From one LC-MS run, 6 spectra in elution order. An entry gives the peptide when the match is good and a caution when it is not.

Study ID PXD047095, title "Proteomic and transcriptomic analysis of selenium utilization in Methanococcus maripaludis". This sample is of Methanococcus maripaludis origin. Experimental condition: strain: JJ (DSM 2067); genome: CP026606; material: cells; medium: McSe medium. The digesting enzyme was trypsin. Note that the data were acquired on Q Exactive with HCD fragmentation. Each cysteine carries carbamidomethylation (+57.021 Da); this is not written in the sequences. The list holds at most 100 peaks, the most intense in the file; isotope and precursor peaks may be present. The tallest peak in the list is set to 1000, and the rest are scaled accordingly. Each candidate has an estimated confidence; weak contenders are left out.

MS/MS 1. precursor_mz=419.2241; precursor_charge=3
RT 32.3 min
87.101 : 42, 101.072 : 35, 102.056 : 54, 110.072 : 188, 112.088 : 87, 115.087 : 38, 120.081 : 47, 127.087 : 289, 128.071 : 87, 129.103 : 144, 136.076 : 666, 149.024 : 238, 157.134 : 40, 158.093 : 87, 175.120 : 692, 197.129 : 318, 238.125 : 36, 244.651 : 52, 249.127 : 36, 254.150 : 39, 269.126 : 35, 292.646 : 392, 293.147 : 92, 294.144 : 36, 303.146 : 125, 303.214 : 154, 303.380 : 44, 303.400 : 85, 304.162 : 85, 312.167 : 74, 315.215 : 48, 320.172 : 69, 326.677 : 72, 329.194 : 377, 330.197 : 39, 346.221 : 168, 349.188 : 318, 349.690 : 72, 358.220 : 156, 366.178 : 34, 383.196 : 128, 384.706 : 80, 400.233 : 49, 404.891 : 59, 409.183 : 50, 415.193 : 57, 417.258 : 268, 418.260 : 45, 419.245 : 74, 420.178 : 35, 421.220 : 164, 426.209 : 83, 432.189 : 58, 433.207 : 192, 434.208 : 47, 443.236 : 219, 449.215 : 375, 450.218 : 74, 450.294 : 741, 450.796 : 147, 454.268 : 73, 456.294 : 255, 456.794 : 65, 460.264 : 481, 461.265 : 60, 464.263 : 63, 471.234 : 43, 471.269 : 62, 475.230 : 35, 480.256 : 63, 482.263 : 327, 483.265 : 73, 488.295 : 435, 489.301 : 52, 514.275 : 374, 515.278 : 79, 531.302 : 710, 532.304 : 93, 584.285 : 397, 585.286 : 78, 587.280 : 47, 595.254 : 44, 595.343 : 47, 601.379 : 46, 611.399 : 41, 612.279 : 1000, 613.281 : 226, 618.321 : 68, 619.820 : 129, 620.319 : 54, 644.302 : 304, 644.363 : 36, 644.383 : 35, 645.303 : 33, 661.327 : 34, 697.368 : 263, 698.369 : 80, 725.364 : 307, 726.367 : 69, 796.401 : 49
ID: YREYLANK[+43.0058]R
Chance of being right: 0.90
Modifications: carbamylation on K8; Calculated monoisotopic mass: 1254.6469 Da; Share of listed intensity explained: 49%; Bonds covered: 7 of 8; Observed mass: 1254.650 Da
Assignments:
175.12 → y1
346.22 → y2
460.26 → y3
531.30 → y4
644.38 → y5
320.17 → b2
449.22 → b3
612.28 → b4
725.36 → b5
796.40 → b6
158.09 → y1-NH3
329.19 → y2-NH3
443.24 → y3-NH3
514.28 → y4-NH3
303.15 → b2-NH3
432.19 → b3-NH3
595.25 → b4-NH3
421.22 → a3
584.29 → a4
697.37 → a5
102.06 → E immonium
112.09 → R-NH3 immonium
136.08 → Y immonium
330.20 → y2-NH3 M+1
450.22 → b3 M+1
461.27 → y3 M+1
515.28 → y4-NH3 M+1
532.30 → y4 M+1
585.29 → a4 M+1
613.28 → b4 M+1
698.37 → a5 M+1
726.37 → b5 M+1

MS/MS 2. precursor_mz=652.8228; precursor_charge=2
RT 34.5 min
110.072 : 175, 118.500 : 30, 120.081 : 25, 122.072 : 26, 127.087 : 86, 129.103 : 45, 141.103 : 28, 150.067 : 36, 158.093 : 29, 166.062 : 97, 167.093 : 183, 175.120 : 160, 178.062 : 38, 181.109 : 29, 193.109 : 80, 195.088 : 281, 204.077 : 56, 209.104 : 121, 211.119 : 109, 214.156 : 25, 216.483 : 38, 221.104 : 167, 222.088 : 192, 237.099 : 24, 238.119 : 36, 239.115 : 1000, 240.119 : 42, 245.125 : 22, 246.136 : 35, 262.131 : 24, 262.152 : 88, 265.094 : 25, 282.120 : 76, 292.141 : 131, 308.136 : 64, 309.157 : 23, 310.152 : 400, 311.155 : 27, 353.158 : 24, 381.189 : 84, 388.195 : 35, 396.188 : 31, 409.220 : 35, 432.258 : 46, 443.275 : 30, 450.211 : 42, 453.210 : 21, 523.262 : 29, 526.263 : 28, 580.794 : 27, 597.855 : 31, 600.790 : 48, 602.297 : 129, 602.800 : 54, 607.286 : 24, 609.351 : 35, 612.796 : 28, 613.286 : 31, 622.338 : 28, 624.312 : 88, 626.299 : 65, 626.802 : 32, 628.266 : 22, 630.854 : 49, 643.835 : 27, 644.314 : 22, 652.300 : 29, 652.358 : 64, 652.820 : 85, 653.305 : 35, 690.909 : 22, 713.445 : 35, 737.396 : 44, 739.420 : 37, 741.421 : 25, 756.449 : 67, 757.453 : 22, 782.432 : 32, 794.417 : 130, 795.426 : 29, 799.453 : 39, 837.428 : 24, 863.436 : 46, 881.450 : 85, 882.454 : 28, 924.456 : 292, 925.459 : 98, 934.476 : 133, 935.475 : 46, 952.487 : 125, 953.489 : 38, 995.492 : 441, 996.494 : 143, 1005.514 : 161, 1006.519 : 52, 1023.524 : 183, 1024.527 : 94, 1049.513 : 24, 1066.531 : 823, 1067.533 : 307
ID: unknown
Observed mass: 1303.631 Da

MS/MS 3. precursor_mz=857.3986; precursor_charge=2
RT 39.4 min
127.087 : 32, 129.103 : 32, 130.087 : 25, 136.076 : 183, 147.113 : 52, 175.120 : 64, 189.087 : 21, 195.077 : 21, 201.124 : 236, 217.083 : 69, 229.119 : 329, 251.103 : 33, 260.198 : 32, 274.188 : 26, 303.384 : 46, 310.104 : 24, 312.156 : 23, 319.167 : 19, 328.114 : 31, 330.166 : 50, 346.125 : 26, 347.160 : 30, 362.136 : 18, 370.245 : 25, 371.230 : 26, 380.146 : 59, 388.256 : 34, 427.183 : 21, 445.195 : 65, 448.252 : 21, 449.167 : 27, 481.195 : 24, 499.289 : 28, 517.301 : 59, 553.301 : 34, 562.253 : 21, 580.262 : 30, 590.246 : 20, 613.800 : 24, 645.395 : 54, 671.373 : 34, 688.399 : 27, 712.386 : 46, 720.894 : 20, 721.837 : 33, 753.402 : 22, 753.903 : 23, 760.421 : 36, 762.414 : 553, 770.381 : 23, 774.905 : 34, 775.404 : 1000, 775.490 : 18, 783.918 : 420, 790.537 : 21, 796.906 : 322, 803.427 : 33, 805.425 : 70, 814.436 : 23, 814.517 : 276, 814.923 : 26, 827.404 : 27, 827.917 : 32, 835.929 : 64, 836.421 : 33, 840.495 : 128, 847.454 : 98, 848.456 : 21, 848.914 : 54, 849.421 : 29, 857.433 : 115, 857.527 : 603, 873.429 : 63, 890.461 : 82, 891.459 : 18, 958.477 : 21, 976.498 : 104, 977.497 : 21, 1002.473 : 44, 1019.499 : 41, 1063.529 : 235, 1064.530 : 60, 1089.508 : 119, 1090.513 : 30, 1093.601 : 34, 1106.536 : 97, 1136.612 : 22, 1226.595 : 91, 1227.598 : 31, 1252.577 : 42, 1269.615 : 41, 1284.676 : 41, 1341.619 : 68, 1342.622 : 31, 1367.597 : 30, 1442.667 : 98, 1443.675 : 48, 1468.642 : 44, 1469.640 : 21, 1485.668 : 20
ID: VETDYSESDK[+43.0058]EQLK
Chance of being right: 0.90
Modifications: carbamylation on K10; Calculated monoisotopic mass: 1712.7741 Da; Share of listed intensity explained: 27%; Bonds covered: 12 of 13; Observed mass: 1712.783 Da
Assignments:
147.11 → y1
260.20 → y2
388.26 → y3
517.30 → y4
688.40 → y5
803.43 → y6
890.46 → y7
1019.50 → y8
1106.54 → y9
1269.62 → y10
1485.67 → y12
229.12 → b2
330.17 → b3
445.20 → b4
129.10 → y1-H2O
130.09 → y1-NH3
370.25 → y3-H2O
371.23 → y3-NH3
499.29 → y4-H2O
671.37 → y5-NH3
873.43 → y7-NH3
1002.47 → y8-NH3
1089.51 → y9-NH3
1252.58 → y10-NH3
1367.60 → y11-NH3
1468.64 → y12-NH3
312.16 → b3-H2O
427.18 → b4-H2O
590.25 → b5-H2O
201.12 → a2
328.11 → int. ETD-H2O
346.13 → int. ETD
362.14 → int. TDY-H2O
380.15 → int. TDY
136.08 → Y immonium
891.46 → y7 M+1
1090.51 → y9-NH3 M+1
1469.64 → y12-NH3 M+1

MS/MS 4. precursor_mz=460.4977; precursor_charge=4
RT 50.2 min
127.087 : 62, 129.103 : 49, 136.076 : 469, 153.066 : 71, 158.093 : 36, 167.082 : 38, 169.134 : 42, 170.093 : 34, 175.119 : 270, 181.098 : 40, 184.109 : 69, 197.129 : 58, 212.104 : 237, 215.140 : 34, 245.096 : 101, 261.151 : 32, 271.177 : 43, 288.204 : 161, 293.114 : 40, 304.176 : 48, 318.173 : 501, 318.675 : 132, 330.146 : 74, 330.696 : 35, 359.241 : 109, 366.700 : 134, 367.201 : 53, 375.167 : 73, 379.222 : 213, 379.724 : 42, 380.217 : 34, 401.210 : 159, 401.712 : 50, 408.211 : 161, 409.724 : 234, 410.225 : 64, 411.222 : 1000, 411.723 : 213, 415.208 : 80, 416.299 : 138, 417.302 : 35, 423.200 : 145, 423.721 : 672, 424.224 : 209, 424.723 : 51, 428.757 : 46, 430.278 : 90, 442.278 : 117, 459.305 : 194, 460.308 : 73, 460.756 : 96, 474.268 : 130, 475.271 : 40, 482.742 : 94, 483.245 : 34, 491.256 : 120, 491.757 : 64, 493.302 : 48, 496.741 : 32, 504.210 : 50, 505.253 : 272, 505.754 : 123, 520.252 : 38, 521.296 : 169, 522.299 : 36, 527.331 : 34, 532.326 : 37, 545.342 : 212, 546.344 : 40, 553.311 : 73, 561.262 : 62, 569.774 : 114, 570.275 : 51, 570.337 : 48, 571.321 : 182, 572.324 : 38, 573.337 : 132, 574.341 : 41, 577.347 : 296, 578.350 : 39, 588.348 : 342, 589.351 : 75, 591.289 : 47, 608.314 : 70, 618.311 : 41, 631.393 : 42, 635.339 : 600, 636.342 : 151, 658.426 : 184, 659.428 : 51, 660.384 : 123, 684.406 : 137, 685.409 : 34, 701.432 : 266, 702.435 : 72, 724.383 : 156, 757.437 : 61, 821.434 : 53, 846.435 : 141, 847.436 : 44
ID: RNHLNPNYELEK[+43.0058]LR
Chance of being right: 0.90
Modifications: carbamylation on K12; Calculated monoisotopic mass: 1837.9547 Da; Share of listed intensity explained: 54%; Bonds covered: 10 of 13; Observed mass: 1837.962 Da
Assignments:
175.12 → y1
288.20 → y2
588.35 → y4
701.43 → y5
408.21 → b3
521.30 → b4
261.15 → b4++
635.34 → b5
318.17 → b5++
366.70 → b6++
846.44 → b7
423.72 → b7++
505.25 → b8++
569.77 → b9++
158.09 → y1-NH3
271.18 → y2-NH3
442.28 → y3-NH3
570.34 → y4-H2O
571.32 → y4-NH3
684.41 → y5-NH3
618.31 → b5-NH3
415.21 → b7-NH3++
496.74 → b8-NH3++
561.26 → b9-NH3++
380.22 → a3
493.30 → a4
184.11 → int. NP-CO
212.10 → int. NP
293.11 → int. YE
375.17 → int. PNY
504.21 → int. PNYE
136.08 → Y immonium
318.68 → b5++ M+1
367.20 → b6++ M+1
424.22 → b7++ M+1
424.72 → b7++ M+2
505.75 → b8++ M+1
522.30 → b4 M+1
570.28 → b9++ M+1
572.32 → y4-NH3 M+1
589.35 → y4 M+1
636.34 → b5 M+1
685.41 → y5-NH3 M+1
702.44 → y5 M+1
847.44 → b7 M+1

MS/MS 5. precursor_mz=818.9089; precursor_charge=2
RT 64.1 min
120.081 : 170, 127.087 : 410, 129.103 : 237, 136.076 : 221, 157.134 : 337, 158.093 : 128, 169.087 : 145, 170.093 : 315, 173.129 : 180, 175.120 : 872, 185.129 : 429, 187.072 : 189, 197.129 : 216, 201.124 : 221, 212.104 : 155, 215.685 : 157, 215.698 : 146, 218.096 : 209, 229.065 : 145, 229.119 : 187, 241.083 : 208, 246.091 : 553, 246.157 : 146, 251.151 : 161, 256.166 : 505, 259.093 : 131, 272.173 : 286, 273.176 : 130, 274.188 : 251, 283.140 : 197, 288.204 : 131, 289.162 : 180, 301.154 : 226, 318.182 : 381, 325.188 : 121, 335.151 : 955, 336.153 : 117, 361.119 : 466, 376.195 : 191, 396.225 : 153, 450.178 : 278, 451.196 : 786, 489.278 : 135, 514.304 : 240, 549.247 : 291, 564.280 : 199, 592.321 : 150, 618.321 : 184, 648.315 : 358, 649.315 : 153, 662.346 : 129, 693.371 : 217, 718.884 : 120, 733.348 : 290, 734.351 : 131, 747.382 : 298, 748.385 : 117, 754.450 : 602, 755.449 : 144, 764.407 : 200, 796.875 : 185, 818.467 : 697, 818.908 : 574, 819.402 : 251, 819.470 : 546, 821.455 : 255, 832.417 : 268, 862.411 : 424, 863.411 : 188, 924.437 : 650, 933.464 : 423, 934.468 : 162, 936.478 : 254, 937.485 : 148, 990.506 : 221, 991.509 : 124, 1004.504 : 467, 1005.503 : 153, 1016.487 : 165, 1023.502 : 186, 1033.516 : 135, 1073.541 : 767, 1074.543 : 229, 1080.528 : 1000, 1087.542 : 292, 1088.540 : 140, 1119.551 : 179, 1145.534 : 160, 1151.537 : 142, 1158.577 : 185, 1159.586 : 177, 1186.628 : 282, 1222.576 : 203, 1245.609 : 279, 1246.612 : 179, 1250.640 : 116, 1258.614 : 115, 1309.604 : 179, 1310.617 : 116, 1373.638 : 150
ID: [+27.9949]-GDIHLHDLEYAAVR
Chance of being right: 0.85
Modifications: formylation on the N-terminus; Calculated monoisotopic mass: 1635.8005 Da; Share of listed intensity explained: 20%; Bonds covered: 8 of 13; Observed mass: 1635.803 Da
Assignments:
175.12 → y1
274.19 → y2
821.46 → y7
936.48 → y8
1073.54 → y9
1186.63 → y10
662.35 → y11++
718.88 → y12++
451.20 → b4
564.28 → b5
158.09 → y1-NH3
818.91 → parent++
136.08 → Y immonium
819.40 → parent++ M+1
937.49 → y8 M+1
1074.54 → y9 M+1

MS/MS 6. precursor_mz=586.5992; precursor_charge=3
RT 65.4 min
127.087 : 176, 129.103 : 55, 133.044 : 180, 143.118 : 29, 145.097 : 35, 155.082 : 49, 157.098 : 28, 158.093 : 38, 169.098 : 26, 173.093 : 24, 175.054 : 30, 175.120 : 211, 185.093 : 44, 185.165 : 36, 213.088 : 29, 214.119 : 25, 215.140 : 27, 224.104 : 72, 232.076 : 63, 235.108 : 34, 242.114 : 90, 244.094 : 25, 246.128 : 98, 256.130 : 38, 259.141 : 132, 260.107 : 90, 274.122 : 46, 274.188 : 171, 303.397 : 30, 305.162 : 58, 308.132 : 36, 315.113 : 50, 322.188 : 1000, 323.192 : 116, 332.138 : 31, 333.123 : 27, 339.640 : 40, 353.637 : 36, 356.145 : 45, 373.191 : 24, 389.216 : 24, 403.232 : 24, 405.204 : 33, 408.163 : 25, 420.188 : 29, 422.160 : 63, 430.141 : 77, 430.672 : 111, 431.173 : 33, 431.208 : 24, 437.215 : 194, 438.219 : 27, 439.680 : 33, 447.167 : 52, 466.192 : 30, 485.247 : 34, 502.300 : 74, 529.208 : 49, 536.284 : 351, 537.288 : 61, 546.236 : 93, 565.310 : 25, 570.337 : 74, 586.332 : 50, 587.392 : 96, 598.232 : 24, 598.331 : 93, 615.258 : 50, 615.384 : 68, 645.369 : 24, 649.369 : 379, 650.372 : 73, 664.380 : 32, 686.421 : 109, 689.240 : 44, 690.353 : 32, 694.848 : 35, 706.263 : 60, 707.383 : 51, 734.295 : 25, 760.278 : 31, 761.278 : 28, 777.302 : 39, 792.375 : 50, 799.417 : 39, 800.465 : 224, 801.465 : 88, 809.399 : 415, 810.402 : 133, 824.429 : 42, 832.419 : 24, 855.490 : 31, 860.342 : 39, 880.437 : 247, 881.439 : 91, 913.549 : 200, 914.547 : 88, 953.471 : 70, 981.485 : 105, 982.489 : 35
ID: VCK[+43.0058]DCATACLVDFR
Chance of being right: 0.90
Modifications: carbamylation on K3; Calculated monoisotopic mass: 1756.7695 Da; Share of listed intensity explained: 62%; Bonds covered: 12 of 13; Observed mass: 1756.776 Da
Assignments:
175.12 → y1
322.19 → y2
437.22 → y3
536.28 → y4
649.37 → y5
809.40 → y6
405.20 → y6++
880.44 → y7
981.49 → y8
260.11 → b2
431.21 → b3
546.24 → b4
706.26 → b5
353.64 → b5++
777.30 → b6
439.68 → b7++
158.09 → y1-NH3
305.16 → y2-NH3
420.19 → y3-NH3
792.38 → y6-NH3
529.21 → b4-NH3
689.24 → b5-NH3
760.28 → b6-NH3
860.34 → b7-H2O
430.67 → b7-H2O++
466.19 → b8-H2O++
145.10 → int. AT-CO
155.08 → int. AT-H2O
173.09 → int. AT
232.08 → int. CA
246.13 → int. CL-CO
274.12 → int. CL
315.11 → int. CAT-H2O
332.14 → int. CK[+43.0058]
333.12 → int. CAT
373.19 → int. CLV
447.17 → int. CK[+43.0058]D
133.04 → C(cam) immonium
323.19 → y2 M+1
431.17 → b7-H2O++ M+1
438.22 → y3 M+1
537.29 → y4 M+1
650.37 → y5 M+1
761.28 → b6-NH3 M+1
810.40 → y6 M+1
881.44 → y7 M+1
982.49 → y8 M+1